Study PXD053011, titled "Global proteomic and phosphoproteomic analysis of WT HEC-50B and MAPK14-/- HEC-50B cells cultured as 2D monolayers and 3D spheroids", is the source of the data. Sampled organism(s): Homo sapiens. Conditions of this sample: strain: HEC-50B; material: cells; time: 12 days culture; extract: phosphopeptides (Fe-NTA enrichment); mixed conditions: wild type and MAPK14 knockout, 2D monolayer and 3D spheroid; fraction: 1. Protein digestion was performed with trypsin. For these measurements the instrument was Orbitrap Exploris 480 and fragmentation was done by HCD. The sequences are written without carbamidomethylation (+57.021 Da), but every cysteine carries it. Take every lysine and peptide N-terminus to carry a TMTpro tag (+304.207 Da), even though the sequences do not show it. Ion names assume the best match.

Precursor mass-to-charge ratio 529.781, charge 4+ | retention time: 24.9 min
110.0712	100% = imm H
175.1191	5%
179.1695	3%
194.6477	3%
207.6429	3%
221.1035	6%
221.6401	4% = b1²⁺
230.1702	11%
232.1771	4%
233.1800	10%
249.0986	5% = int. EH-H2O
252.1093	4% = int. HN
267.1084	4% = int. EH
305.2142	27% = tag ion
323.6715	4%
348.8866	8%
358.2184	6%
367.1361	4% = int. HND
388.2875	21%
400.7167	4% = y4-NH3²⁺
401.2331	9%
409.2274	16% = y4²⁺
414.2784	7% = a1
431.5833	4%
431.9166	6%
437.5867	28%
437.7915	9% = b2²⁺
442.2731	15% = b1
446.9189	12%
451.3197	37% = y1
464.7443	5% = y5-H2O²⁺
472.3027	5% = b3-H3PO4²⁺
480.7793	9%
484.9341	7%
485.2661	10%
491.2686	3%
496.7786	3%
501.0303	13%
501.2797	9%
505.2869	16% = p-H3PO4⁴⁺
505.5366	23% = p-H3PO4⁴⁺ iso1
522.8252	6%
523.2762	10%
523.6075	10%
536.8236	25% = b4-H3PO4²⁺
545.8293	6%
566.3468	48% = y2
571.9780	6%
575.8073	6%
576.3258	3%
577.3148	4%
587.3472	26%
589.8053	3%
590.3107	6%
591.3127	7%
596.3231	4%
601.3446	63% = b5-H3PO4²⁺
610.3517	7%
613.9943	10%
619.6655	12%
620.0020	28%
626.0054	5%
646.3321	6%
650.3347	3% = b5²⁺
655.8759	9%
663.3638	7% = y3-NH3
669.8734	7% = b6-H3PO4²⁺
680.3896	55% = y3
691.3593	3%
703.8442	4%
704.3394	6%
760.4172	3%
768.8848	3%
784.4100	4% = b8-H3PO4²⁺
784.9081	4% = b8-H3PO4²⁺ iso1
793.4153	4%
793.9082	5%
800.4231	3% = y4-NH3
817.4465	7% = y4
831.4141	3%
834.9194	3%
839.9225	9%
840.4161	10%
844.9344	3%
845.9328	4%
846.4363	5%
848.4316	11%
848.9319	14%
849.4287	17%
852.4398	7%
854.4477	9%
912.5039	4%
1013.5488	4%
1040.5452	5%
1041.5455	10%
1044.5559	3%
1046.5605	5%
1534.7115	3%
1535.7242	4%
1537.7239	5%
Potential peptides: {"HKS[Phospho]EEHNDK": "99%"}
Formula: C69[13C]21H146N19[15N]6O30P
Calculated monoisotopic mass: 2115.0932 Da
Intensity explained: 49%
Bond coverage: 6 of 8
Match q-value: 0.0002
Protein match: Arginine/serine-rich coiled-coil protein 2 (RSRC2, Q7L4I2)
Residues: 83-91
Protein's organism: Homo sapiens
Residues whose order the peaks leave open: S3-E5